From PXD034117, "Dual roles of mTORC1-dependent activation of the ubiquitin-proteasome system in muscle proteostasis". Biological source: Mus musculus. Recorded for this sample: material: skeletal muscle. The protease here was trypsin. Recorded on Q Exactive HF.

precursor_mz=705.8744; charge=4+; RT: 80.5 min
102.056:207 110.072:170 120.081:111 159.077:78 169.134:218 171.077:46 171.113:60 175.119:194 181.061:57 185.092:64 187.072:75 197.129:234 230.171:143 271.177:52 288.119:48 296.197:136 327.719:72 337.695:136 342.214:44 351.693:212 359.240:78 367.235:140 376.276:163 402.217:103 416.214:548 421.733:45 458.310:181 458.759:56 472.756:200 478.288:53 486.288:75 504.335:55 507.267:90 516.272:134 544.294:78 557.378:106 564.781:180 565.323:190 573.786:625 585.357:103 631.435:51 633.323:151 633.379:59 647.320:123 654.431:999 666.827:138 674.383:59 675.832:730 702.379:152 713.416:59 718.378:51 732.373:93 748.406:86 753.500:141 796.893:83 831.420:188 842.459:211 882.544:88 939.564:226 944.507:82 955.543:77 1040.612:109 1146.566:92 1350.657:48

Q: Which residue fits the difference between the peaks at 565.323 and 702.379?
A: Delta = 137.056; match: histidine (H) (residue mass 137.059).

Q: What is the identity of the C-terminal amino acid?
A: Arginine, i.e. R.

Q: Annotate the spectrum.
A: 102.056 (imm. E) | 110.072 (imm. H) | 120.081 (imm. F) | 159.077 (TG internal) | 169.134 (VP-CO internal) | 171.113 (GL internal) | 175.119 (y1) | 187.072 (GE internal) | 197.129 (VP internal) | 230.171 (whole tag) | 271.177 (y2-NH3) | 288.119 (TGE internal) | 296.197 (VPV internal) | 327.719 (y6++) | 342.214 (y3-NH3) | 351.693 (b4++) | 359.240 (y3) | 367.235 (PVVA internal) | 416.214 (b5++) | 458.310 (y4) | 472.756 (b6++) | 478.288 (b2) | 507.267 (b7-H2O++) | 516.272 (b7++) | 557.378 (y5) | 564.781 (b8-H2O++) | 565.323 (b3) | 573.786 (b8++) | 647.320 (b9++) | 654.431 (y6) | 666.827 (b10-H2O++) | 674.383 (a4) | 675.832 (b10++) | 702.379 (b4) | 732.373 (b11++) | 753.500 (y7) | 796.893 (b12++) | 831.420 (b5) | 882.544 (y8) | 939.564 (y9) | 944.507 (b6) | 1040.612 (y10) | 1146.566 (b8) | 1350.657 (b10)

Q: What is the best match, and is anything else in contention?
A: [TMT6plex]-TFSHELSDFGLESTTGEVPVVAIR (99%)

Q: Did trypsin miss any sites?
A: Zero.

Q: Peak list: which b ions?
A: b2, b3, b4, b5, b6, b7, b8, b9, b10, b11 and b12.